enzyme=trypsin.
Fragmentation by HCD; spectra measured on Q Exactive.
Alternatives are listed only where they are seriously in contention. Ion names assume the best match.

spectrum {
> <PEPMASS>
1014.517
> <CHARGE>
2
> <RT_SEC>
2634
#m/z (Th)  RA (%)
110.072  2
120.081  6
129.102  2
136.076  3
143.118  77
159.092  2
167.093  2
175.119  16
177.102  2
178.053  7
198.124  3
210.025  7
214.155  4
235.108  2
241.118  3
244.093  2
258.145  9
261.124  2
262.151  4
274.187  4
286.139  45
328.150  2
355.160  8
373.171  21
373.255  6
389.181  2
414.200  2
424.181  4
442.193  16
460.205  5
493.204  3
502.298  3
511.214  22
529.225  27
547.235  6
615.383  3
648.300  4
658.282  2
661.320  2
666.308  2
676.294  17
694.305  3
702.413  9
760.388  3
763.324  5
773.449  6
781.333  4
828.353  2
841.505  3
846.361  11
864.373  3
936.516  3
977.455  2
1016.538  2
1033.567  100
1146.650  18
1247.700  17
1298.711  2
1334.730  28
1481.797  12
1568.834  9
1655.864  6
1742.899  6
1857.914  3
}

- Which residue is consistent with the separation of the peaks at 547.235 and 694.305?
  Peak-to-peak difference 147.070; matches phenylalanine (F), residue mass 147.068.

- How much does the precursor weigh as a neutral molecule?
  Computed: 2027.019 Da. Method: (m/z − 1.00728) × 2.

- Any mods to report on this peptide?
  Yes, record carbamidomethylation on the N-terminus.

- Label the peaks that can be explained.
  175.119 y1 +R | 274.187 y2 +V | 373.255 y3 +V | 502.298 y4 +E | 615.383 y5 +L | 702.413 y6 +S | 773.449 y7 +A | 936.516 y8 +Y | 1033.567 y9 +P | 1146.650 y10 +L | 1247.700 y11 +T | 1334.730 y12 +S | 1481.797 y13 +F | 1568.834 y14 +S | 1655.864 y15 +S | 1742.899 y16 +S | 1857.914 y17 +D | 286.139 b2 +[+57.0215]-ID | 373.171 b3 +S | 460.205 b4 +S | 547.235 b5 +S | 694.305 b6 +F | 781.333 b7 +S | 1016.538 y9-NH3 | 355.160 b3-H2O | 442.193 b4-H2O | 529.225 b5-H2O | 676.294 b6-H2O | 763.324 b7-H2O | 864.373 b8-H2O | 977.455 b9-H2O | 143.118 a1 | 258.145 a2 | 666.308 a6 | 235.108 internal SF | 261.124 internal PY | 661.320 internal PYASLE | 120.081 imm(F) | 136.076 imm(Y)

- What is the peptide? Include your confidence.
  [+57.0215]-IDSSSFSTLPYASLEVVR
Match probability: 85%
Alternatives: none of these (prob. 15%)